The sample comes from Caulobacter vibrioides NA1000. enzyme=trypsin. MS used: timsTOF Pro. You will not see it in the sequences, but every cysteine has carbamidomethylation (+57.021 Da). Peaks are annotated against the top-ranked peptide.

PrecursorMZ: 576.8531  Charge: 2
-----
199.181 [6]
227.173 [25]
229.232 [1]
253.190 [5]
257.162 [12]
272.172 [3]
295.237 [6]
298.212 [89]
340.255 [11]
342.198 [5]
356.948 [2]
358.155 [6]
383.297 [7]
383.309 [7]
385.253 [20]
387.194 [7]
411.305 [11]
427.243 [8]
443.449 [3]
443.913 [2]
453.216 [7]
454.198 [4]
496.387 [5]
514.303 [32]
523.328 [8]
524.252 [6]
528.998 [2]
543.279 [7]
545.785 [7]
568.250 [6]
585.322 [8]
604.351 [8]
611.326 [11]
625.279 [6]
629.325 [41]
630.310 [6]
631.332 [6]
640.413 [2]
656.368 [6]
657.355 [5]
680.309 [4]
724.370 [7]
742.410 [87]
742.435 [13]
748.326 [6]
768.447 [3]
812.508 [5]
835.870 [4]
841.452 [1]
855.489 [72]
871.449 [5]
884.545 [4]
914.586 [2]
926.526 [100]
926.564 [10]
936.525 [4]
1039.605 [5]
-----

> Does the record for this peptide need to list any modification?
Nope.

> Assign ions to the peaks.
272.17 y2, 385.25 y3, 514.30 y4, 629.33 y5, 742.41 y6, 855.49 y7, 926.53 y8, 1039.61 y9, 227.17 b2, 298.21 b3, 768.45 b7, 199.18 a2

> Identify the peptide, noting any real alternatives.
LLAILDELPR (confidence 0.99)

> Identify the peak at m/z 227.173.
The signal at m/z 227.173 corresponds to b2, namely the first 2 residues (LL), charge 1+.